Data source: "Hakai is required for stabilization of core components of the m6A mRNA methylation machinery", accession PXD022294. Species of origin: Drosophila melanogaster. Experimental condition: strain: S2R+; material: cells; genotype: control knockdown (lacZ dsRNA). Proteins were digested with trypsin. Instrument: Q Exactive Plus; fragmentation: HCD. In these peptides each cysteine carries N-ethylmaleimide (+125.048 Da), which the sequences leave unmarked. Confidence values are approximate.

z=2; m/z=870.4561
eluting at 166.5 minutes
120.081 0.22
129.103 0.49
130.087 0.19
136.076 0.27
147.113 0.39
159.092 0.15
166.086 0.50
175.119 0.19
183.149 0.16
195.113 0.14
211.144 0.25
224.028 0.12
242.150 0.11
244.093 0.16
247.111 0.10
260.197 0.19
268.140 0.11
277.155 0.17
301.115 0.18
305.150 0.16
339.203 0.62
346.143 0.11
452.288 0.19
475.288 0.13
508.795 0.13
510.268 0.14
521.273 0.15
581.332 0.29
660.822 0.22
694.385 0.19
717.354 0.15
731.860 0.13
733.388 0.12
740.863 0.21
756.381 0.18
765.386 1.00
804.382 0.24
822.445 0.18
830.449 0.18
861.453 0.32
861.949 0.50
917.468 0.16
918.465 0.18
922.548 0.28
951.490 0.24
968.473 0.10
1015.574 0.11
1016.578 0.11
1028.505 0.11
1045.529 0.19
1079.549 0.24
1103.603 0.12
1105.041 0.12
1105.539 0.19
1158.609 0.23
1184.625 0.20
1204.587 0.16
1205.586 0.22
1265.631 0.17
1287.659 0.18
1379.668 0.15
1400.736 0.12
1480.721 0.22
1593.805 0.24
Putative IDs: {"(-17.03)-QRLEALQEQWNTLK": 0.99}
PTMs: cyclisation to pyroglutamate on the N-terminus
Chemical formula: C77H122N22O24
Precursor error: -1.5 ppm
Intensity explained: 35%
Cleavages seen: 10 of 13
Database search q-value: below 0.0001
Protein's organism: Drosophila melanogaster
Observed mass: 1738.898 Da
Order not shown by the fragments: Q1-R2, L3-E4, A5-L6
Explained peaks:
120.081 0.22 (unassigned)
129.103 0.49 (y1-H2O)
130.087 0.19 (y1-NH3)
136.076 0.27 (unassigned)
147.113 0.39 (y1)
159.092 0.15 (Imm-W)
166.086 0.50 (unassigned)
175.119 0.19 (unassigned)
183.149 0.16 (unassigned)
195.113 0.14 (unassigned)
211.144 0.25 (unassigned)
224.028 0.12 (unassigned)
242.150 0.11 (unassigned)
244.093 0.16 (unassigned)
247.111 0.10 (unassigned)
260.197 0.19 (y2)
268.140 0.11 (b2)
277.155 0.17 (unassigned)
301.115 0.18 (unassigned)
305.150 0.16 (unassigned)
339.203 0.62 (unassigned)
346.143 0.11 (unassigned)
452.288 0.19 (unassigned)
475.288 0.13 (y4)
508.795 0.13 (unassigned)
510.268 0.14 (b4)
521.273 0.15 (unassigned)
581.332 0.29 (unassigned)
660.822 0.22 (unassigned)
694.385 0.19 (b6)
717.354 0.15 (unassigned)
731.860 0.13 (b12-H2O^2)
733.388 0.12 (unassigned)
740.863 0.21 (b12^2)
756.381 0.18 (unassigned)
765.386 1.00 (unassigned)
804.382 0.24 (unassigned)
822.445 0.18 (b7)
830.449 0.18 (unassigned)
861.453 0.32 (prec-H2O^2)
861.949 0.50 (prec-NH3^2)
917.468 0.16 (unassigned)
918.465 0.18 (y7)
922.548 0.28 (unassigned)
951.490 0.24 (b8)
968.473 0.10 (unassigned)
1015.574 0.11 (unassigned)
1016.578 0.11 (unassigned)
1028.505 0.11 (unassigned)
1045.529 0.19 (unassigned)
1079.549 0.24 (b9)
1103.603 0.12 (unassigned)
1105.041 0.12 (unassigned)
1105.539 0.19 (unassigned)
1158.609 0.23 (unassigned)
1184.625 0.20 (unassigned)
1204.587 0.16 (unassigned)
1205.586 0.22 (unassigned)
1265.631 0.17 (b10)
1287.659 0.18 (unassigned)
1379.668 0.15 (b11)
1400.736 0.12 (unassigned)
1480.721 0.22 (b12)
1593.805 0.24 (b13)